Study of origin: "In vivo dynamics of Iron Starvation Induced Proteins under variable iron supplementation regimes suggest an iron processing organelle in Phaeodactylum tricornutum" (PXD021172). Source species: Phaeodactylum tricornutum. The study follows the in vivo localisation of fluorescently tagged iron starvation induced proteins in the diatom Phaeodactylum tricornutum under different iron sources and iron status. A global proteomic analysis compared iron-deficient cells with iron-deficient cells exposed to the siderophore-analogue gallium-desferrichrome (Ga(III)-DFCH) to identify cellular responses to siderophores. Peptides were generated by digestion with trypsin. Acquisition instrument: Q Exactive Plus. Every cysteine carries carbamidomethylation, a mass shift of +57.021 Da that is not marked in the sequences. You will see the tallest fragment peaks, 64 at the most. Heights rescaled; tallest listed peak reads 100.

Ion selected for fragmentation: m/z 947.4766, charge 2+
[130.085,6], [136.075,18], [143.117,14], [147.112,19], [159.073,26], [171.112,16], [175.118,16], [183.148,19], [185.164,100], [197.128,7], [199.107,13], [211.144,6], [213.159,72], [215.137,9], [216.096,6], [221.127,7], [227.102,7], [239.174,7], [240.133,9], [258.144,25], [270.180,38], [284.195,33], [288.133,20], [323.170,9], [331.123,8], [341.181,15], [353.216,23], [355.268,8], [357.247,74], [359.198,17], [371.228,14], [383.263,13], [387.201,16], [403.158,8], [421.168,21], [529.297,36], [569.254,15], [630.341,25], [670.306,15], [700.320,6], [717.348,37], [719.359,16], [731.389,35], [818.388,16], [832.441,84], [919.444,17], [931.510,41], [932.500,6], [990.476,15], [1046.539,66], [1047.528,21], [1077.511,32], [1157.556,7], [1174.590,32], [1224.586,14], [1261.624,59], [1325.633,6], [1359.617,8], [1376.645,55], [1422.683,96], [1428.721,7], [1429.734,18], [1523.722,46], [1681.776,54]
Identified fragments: 175.118: y(1) +R, 717.348: y(6), 818.388: y(7) +T, 919.444: y(8) +T, 990.476: y(9) +A, 1077.511: y(10) +S, 1224.586: y(11) +F, 1325.633: y(12) +T, 1422.683: y(13) +P, 1523.722: y(14) +T, 171.112: b(2) +IG, 284.195: b(3) +I, 371.228: b(4) +S, 387.201: y(3)-NH3, 700.320: y(6)-NH3, 353.216: b(4)-H2O, 143.117: a(2), 240.133: int(GIS-H2O), 258.144: int(GIS)
Candidates, best first:
  IGISTPTFSATTPESTQR | high, 90%
Formula: C81H132N22O30 | Error: -4.9 ppm | Intensity explained: 28% | Cleavages seen: 12 of 17 | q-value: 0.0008 | Protein: Nucleoprotein TPR/MLP1 domain-containing protein (PHATRDRAFT_35556, B7FZR5) | Location: 1472-1489 | Organism: Phaeodactylum tricornutum | Precursor neutral mass: 1892.939 Da